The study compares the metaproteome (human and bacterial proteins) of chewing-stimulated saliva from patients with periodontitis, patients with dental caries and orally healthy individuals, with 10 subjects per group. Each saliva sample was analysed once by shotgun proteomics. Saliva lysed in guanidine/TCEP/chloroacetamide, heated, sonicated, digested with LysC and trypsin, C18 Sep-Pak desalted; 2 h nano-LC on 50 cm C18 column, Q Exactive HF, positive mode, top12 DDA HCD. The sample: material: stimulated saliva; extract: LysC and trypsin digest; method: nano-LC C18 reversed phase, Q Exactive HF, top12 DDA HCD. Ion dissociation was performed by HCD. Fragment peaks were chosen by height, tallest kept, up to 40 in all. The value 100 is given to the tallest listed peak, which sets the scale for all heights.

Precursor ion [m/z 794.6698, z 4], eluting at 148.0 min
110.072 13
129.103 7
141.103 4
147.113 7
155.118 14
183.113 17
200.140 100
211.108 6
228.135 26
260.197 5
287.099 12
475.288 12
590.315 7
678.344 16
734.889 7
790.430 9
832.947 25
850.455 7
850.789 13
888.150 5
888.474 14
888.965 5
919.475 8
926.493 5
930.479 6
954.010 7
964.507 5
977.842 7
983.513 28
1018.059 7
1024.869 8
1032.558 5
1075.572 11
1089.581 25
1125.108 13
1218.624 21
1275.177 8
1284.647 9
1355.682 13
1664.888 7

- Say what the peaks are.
    147.113 y1
  260.197 y2
  475.288 y4
  590.315 y5
  790.430 y7
  919.475 y8
  1032.558 y9
  1089.581 y10
  1218.624 y11
  1355.682 y12
  678.344 y12(2+)
  734.889 y13(2+)
  1664.888 y15
  832.947 y15(2+)
  954.010 y17(2+)
  1018.059 y18(2+)
  1075.572 y19(2+)
  1125.108 y20(2+)
  1275.177 y23(2+)
  850.455 y23(3+)
  888.150 y24(3+)
  926.493 y25(3+)
  964.507 y26(3+)
  983.513 y27(3+)
  228.135 b2
  129.103 y1-H2O
  211.108 b2-NH3
  200.140 a2
  287.099 GND internal
  110.072 H immonium
  850.789 y23(3+) 13C

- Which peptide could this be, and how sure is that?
  NLGNDLSNVVDKLEPVLHEGLETVDNTLK (prob. 99%)

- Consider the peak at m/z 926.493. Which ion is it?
  The identity of the m/z 926.493 peak is y25(3+): the last 25 residues (DLSNVVDKLEPVLHEGLETVDNTLK), charge 3+.

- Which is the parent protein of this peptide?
  BPI fold-containing family A member 2 (BPIFA2, Q96DR5), residues 24 to 52.

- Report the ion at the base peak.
  For m/z 200.140, the assignment is a2: the first 2 residues (NL), charge 1+, minus CO.